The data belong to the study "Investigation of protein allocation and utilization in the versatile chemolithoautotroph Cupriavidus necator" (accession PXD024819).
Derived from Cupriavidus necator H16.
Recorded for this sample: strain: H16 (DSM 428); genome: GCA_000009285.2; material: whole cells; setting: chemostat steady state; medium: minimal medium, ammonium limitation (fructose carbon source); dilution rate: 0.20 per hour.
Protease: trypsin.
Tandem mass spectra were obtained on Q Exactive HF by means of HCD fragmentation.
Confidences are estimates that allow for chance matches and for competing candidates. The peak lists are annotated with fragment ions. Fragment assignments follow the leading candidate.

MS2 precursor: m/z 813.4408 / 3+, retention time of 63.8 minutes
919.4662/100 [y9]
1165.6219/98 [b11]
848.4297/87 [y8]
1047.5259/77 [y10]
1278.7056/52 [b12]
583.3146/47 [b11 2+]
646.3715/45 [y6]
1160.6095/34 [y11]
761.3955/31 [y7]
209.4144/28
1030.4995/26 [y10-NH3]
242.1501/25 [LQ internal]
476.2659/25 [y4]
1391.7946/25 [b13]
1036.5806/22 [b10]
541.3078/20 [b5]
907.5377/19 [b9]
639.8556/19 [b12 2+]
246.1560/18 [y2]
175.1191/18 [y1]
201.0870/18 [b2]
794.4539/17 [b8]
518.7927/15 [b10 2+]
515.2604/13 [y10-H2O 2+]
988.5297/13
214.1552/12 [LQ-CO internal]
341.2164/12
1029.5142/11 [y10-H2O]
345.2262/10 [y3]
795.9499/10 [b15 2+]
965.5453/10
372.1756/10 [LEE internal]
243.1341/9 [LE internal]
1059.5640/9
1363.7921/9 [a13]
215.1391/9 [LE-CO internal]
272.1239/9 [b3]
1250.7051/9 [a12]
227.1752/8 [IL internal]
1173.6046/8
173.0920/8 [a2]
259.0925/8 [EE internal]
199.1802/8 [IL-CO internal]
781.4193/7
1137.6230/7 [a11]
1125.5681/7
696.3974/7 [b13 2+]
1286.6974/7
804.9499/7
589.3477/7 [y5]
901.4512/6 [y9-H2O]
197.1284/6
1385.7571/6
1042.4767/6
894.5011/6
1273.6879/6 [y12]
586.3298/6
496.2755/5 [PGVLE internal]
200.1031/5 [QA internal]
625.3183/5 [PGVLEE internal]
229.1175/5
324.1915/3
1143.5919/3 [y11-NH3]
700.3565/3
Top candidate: AEAIRPGVLEEILQASDGIMVAR
Confidence: 0.99
PTMs: none; Molecular formula: C105H180N30O34S; Error: +0.3 ppm; Matched intensity: 87%; Cleavages seen: 18 of 22; Protein: Pyruvate kinase (pyk1, Q0KE55); Protein positions: 226-248; Neutral mass: 2437.301 Da; Order not fixed by the main ion series: A1-E2, I4-R5, P6-V8